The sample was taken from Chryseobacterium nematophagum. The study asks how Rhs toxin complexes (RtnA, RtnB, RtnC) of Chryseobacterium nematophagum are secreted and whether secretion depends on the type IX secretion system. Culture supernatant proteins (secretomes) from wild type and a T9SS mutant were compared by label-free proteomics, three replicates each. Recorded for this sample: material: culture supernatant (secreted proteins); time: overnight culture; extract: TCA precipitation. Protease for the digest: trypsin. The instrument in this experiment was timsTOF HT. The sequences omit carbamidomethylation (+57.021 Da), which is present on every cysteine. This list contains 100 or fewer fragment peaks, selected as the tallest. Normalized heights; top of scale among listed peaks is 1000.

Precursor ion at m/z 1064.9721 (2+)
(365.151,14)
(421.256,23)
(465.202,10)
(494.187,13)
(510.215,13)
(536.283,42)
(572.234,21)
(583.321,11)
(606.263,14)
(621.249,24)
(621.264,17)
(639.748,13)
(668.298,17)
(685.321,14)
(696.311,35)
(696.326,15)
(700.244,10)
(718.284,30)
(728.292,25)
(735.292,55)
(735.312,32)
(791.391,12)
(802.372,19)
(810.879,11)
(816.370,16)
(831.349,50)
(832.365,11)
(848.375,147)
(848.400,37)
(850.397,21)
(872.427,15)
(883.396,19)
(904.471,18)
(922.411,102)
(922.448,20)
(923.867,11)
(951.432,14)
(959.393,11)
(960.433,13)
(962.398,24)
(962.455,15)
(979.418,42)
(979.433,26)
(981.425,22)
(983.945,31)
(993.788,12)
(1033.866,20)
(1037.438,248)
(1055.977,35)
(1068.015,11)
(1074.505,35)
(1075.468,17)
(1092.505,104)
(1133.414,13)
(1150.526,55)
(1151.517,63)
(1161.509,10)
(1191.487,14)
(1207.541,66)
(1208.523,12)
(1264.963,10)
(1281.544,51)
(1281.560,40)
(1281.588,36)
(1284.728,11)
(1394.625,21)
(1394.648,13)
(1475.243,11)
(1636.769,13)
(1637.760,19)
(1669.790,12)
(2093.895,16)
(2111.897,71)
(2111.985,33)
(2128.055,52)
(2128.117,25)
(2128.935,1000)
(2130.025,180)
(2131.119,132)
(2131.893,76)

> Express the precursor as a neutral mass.
Subtract 1.00728 from the m/z and multiply the result by 2: 2127.930 Da.

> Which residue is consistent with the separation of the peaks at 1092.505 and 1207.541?
The gap equals 115.036 and corresponds to aspartate (D), which has a residue mass of 115.027.

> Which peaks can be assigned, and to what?
- y3, 421.256
- y4, 536.283
- y5, 696.311
- y7, 922.411
- y8, 1037.438
- y9, 1150.526
- y10, 1281.560
- y11, 1394.648
- y13, 1636.769
- y14(2+), 883.396
- b5, 621.249
- b6, 735.292
- b7, 848.375
- b8, 979.418
- b9, 1092.505
- b10, 1207.541
- y8-18(2+), 510.215
- b7-17, 831.349
- b8-17, 962.398
- b9-18, 1074.505
- b9-17, 1075.468
- a8, 951.432
- precursor-18(2+), 1055.977
- precursor, 2128.935
- y13 isotope, 1637.760

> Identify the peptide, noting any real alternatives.
YAEEQNLMIDPECDFVR (very high)

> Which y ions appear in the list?
y3, y4, y5, y7, y8, y9, y10, y11, y13 and y14.

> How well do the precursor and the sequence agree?
The mass error is +2.6 ppm, as the calculated m/z is 1064.9693.

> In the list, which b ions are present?
b5, b6, b7, b8, b9 and b10.